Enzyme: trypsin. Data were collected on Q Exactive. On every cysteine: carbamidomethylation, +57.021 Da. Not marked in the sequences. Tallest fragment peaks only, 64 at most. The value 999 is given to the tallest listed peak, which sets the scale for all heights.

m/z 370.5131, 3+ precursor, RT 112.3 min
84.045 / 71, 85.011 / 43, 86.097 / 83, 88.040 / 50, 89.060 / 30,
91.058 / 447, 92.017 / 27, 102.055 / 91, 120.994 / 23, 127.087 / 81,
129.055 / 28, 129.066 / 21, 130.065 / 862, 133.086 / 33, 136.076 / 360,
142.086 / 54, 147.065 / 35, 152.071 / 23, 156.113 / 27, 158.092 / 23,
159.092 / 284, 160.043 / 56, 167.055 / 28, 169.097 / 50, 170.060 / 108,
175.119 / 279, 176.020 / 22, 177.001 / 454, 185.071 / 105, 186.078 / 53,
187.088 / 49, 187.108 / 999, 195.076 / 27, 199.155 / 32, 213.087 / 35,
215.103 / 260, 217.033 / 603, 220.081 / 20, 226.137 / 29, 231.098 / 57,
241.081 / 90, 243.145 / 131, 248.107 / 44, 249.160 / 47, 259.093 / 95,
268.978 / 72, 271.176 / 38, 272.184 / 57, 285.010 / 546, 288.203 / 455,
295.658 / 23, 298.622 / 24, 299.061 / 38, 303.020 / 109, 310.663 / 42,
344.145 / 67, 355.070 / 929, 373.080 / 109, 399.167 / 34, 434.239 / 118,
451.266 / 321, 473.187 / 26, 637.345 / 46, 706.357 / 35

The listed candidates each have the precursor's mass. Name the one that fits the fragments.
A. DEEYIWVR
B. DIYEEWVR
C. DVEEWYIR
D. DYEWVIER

C, that is, DVEEWYIR. The b and y ion matches total 1 for A, 1 for B, 8 for C and 1 for D.

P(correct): 99%
Labelled peaks: 84.045 -> immonium E-18, 86.097 -> immonium L/I, 88.040 -> a1, 102.055 -> immonium E, 136.076 -> immonium Y, 158.092 -> y1-17, 159.092 -> immonium W, 175.119 -> y1, 187.108 -> a2, 215.103 -> b2, 226.137 -> y3(2+), 271.176 -> y2-17, 288.203 -> y2, 310.663 -> y4-17(2+), 344.145 -> b3, 434.239 -> y3-17, 451.266 -> y3, 473.187 -> b4, 637.345 -> y4